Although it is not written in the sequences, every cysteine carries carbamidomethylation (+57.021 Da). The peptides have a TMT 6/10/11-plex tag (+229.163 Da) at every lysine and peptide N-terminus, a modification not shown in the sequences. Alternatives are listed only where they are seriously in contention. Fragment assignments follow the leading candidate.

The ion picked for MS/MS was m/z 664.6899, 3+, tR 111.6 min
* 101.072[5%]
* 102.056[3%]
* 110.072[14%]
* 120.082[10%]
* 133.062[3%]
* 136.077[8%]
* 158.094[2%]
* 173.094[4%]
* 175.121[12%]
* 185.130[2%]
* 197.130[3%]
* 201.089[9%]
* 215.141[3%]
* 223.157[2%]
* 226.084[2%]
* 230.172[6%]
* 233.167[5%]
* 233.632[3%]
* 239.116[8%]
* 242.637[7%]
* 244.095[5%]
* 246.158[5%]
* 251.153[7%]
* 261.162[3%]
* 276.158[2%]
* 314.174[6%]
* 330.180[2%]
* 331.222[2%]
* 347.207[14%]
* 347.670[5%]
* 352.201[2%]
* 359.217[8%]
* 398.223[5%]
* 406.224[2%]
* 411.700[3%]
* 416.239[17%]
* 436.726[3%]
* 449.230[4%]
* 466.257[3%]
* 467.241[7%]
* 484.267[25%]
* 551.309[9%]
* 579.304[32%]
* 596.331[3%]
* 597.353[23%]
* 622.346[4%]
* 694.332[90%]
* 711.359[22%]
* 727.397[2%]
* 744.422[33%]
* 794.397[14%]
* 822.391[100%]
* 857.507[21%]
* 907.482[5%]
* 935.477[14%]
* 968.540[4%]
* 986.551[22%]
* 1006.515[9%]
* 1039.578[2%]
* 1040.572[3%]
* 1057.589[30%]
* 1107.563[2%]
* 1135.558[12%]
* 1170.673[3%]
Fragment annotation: 175.12: y1 | 246.16: y2 | 347.21: y3 | 484.27: y4 | 242.64: y4 2+ | 597.35: y5 | 744.42: y6 | 857.51: y7 | 986.55: y8 | 1057.59: y9 | 1170.67: y10 | 359.22: b1 | 416.24: b2 | 579.30: b3 | 694.33: b4 | 822.39: b5 | 935.48: b6 | 1006.52: b7 | 1135.56: b8 | 158.09: y1-NH3 | 330.18: y3-NH3 | 466.26: y4-H2O | 467.24: y4-NH3 | 233.63: y4-H2O 2+ | 727.40: y6-NH3 | 968.54: y8-H2O | 1039.58: y9-H2O | 1040.57: y9-NH3 | 398.22: b2-H2O | 331.22: a1 | 551.31: a3 | 794.40: a5 | 907.48: a6 | 1107.56: a8 | 173.09: internal TA | 185.13: internal IA | 201.09: internal AE | 223.16: internal LH-CO | 233.17: internal LF-CO | 239.12: internal HT | 244.10: internal DQ | 251.15: internal LH | 261.16: internal LF | 314.17: internal IAE | 352.20: internal LHT | 101.07: imm(Q) | 102.06: imm(E) | 110.07: imm(H) | 120.08: imm(F) | 136.08: imm(Y) | 230.17: tag ion
Best match: EGYDQIAELFLHTAR, very high, 99%
Molecular formula: C87[13C]4H139N22[15N]O27
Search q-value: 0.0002
Measured neutral mass: 1991.048 Da

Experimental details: Sample from Desulfitobacterium hafniense DCB-2. Sample conditions: strain: DCB-2; material: cells; extract: OFF-Gel peptide fraction; fraction: 01. Cleaved with trypsin. MS/MS on Orbitrap Fusion Lumos, fragmentation by HCD.